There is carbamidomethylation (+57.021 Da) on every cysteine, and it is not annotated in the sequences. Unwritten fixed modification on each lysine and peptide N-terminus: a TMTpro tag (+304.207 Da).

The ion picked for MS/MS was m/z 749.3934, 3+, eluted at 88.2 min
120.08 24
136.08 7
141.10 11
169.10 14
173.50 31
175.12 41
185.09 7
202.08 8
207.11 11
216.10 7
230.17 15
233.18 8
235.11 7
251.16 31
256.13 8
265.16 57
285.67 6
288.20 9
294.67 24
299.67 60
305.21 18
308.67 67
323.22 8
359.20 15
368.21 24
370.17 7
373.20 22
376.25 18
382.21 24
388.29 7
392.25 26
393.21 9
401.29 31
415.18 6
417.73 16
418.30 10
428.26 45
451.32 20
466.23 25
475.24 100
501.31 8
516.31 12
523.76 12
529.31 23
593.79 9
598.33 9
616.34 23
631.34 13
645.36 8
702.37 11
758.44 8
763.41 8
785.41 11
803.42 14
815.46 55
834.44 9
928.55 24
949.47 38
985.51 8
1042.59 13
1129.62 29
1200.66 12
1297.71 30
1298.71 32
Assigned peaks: 175.12 (y1); 288.20 (y2); 401.29 (y3); 516.31 (y4); 645.36 (y5); 758.44 (y6); 815.46 (y7); 928.55 (y8); 1042.59 (y9); 1129.62 (y10); 1200.66 (y11); 1297.71 (y12); 392.25 (b1); 529.31 (b2); 265.16 (b2²⁺); 616.34 (b3); 308.67 (b3²⁺); 763.41 (b4); 382.21 (b4²⁺); 834.44 (b5); 417.73 (b5²⁺); 949.47 (b6); 475.24 (b6²⁺); 523.76 (b7²⁺); 598.33 (b3-H2O); 299.67 (b3-H2O²⁺); 373.20 (b4-H2O²⁺); 466.23 (b6-H2O²⁺); 593.79 (b9-H2O²⁺); 501.31 (a2); 141.10 (int(PA-CO)); 169.10 (int(PA)); 202.08 (int(SN)); 207.11 (int(SF-CO)); 235.11 (int(SF)); 256.13 (int(PAS)); 370.17 (int(PASN)); 415.18 (int(GLED)); 120.08 (F immonium); 305.21 (tag ion); 1298.71 (y12 isotope)
Likeliest peptide: SHSFADPASNLGLEDIIR, probability 99%
Calculated mass: 2245.1664 Da | Intensity explained: 73% | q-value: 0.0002 | Protein match: Nuclear receptor corepressor 1 (Ncor1, Q9WUB5) | Protein positions: 345-362 | Protein's organism: Rattus norvegicus | Observed mass: 2245.158 Da | Residues the ladder does not order: none

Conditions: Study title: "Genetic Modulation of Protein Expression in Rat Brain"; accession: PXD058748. The sample under study is from Rattus norvegicus. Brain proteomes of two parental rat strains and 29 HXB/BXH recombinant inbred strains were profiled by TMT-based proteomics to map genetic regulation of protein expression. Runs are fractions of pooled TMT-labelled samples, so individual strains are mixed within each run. Sample details: material: whole brain. The digesting enzyme was trypsin. The mass spectrometer used was Orbitrap Fusion, with HCD as the fragmentation method.